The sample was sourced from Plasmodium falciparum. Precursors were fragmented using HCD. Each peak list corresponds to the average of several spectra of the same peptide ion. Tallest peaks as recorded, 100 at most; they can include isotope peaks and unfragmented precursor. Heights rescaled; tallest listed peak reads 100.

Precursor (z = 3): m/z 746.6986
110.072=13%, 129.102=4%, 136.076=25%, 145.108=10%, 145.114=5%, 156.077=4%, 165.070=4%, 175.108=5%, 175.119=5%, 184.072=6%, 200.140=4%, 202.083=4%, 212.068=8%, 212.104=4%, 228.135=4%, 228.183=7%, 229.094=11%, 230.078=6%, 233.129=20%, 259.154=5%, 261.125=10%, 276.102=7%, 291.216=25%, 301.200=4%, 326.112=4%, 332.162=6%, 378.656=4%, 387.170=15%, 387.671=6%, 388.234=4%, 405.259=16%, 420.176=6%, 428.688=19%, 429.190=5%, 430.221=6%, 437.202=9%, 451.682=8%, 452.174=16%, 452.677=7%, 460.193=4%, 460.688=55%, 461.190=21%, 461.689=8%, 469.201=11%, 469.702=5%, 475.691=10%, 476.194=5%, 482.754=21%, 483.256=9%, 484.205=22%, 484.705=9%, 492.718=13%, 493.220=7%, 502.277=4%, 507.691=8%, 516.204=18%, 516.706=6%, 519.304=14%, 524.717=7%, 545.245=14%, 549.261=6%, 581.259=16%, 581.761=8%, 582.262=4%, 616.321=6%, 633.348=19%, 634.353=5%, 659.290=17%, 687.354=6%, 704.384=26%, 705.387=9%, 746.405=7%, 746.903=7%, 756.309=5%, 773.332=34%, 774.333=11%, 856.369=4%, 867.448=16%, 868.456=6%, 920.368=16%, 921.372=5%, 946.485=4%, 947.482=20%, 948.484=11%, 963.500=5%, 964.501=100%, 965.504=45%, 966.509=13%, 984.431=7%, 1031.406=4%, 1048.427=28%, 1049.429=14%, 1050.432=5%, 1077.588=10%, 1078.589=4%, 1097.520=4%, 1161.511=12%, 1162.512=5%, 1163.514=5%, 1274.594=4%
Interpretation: [iTRAQ4plex]-NGNDNNM[Oxidation]QLLPYANNNK[iTRAQ4plex], probability 99%
Taxon: Plasmodium falciparum | Stretches of unproven order: G2-N3
Labelled peaks:
964.501	y7+
965.504	y7+ 13C
773.332	b6+
1048.427	b8+
704.384	y5+
291.216	y1+
136.076	imm. Y
482.754	y7++
947.482	y7-NH3+
233.129	int PY-CO
633.348	y4+
659.290	b5+
867.448	y6+
405.259	y2+
920.368	b7+
545.245	b4+
519.304	y3+
1049.429	b8+ 13C
966.509	y7+ 13C2
1161.511	b9+
948.484	y7-NH3+ 13C
229.094	int NN
774.333	b6+ 13C
261.125	int PY
145.108	tag ion
1077.588	y8+
705.387	y5+ 13C
483.256	y7++ 13C
276.102	int M[Oxidation]Q
984.431	b8-CH4SO+
687.354	y5-NH3+
230.078	int ND
616.321	y4-NH3+
868.456	y6+ 13C
430.221	b3+
332.162	int PYA
1162.512	b9+ 13C
756.309	b6-NH3+
1050.432	b8+ 13C2
921.372	b7+ 13C
634.353	y4+ 13C
259.154	b1+
1163.514	b9+ 13C2
1078.589	y8+ 13C
1031.406	b8-NH3+
1097.520	b9-CH4SO+
502.277	y3-NH3+
1274.594	b10+
202.083	int ND-CO
856.369	b7-CH4SO+
388.234	y2-NH3+